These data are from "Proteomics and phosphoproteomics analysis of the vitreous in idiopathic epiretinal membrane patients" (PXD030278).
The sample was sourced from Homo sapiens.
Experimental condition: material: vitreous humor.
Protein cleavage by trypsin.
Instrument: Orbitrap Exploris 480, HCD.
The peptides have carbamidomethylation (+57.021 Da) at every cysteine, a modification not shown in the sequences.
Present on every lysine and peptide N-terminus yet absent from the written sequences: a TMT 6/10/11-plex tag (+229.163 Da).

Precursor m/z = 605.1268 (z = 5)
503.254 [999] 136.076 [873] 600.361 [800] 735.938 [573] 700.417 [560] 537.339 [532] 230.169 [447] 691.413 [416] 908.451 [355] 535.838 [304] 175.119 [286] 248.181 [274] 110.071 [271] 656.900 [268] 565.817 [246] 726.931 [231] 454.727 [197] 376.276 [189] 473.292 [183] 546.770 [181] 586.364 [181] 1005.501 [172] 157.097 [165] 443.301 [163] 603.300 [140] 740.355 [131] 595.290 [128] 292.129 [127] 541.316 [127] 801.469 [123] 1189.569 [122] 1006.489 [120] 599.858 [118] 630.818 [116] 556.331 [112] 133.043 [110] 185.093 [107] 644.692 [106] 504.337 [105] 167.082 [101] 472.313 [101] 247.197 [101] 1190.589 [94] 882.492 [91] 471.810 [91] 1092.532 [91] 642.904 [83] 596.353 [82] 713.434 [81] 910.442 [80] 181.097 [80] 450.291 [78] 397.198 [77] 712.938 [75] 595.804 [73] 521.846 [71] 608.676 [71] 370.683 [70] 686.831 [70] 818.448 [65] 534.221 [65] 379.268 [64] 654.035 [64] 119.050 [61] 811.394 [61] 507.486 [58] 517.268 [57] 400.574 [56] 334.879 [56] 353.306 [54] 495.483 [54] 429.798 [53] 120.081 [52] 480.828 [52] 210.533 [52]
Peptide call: GKIQGQELSAYQAPSPPAHSGFHR
Probability: 0.99
PTMs: only the fixed ones; Intensity explained: 67%; Bonds covered: 17 of 23; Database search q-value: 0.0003; Precursor neutral mass: 3020.598 Da; Residues the ladder does not order: G1-I3, Y11-Q12, S20-H23
Annotated peaks: 175.119 = y1 +R, 603.300 = y5, 740.355 = y6 +H, 370.683 = y6(2+), 811.394 = y7 +A, 908.451 = y8 +P, 454.727 = y8(2+), 1005.501 = y9 +P, 503.254 = y9(2+), 1092.532 = y10 +S, 546.770 = y10(2+), 1189.569 = y11 +P, 595.290 = y11(2+), 397.198 = y11(3+), 630.818 = y12(2+) +A, 379.268 = b3(2+) +GKI, 443.301 = b4(2+) +Q, 471.810 = b5(2+) +G, 535.838 = b6(2+) +Q, 600.361 = b7(2+) +E, 656.900 = b8(2+) +L, 700.417 = b9(2+) +S, 735.938 = b10(2+) +A, 691.413 = b9-H2O(2+), 726.931 = b10-H2O(2+), 157.097 = internal PS-CO, 167.082 = internal PS-H2O, 185.093 = internal PS, 292.129 = internal YQ, 110.071 = imm H, 120.081 = imm F, 136.076 = imm Y, 230.169 = cleaved tag, 472.313 = b5(2+) isotope